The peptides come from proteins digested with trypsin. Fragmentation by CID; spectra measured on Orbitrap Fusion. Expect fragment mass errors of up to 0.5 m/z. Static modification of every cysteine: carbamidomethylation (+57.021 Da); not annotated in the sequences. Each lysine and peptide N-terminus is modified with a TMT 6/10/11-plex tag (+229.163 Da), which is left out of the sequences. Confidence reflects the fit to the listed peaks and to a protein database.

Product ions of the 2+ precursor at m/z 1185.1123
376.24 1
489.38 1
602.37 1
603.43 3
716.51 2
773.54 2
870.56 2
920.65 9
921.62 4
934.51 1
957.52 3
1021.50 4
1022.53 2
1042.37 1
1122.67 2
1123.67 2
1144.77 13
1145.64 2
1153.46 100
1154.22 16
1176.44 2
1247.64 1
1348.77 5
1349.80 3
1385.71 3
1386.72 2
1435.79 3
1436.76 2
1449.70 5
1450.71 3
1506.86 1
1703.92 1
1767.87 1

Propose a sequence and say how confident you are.
GPAFNM[Oxidation]ASPESDFGINLK
Confidence: 0.99

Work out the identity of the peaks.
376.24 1 y1
489.38 1 y2
602.37 1 b4
603.43 3 y3
716.51 2 none
773.54 2 y5
870.56 2 none
920.65 9 y6
921.62 4 y6 iso1
934.51 1 b7
957.52 3 none
1021.50 4 b8
1022.53 2 b8 iso1
1042.37 1 none
1122.67 2 y8
1123.67 2 y8 iso1
1144.77 13 none
1145.64 2 none
1153.46 100 none
1154.22 16 none
1176.44 2 none
1247.64 1 b10
1348.77 5 y10
1349.80 3 y10 iso1
1385.71 3 none
1386.72 2 none
1435.79 3 y11
1436.76 2 y11 iso1
1449.70 5 b12
1450.71 3 b12 iso1
1506.86 1 none
1703.92 1 none
1767.87 1 none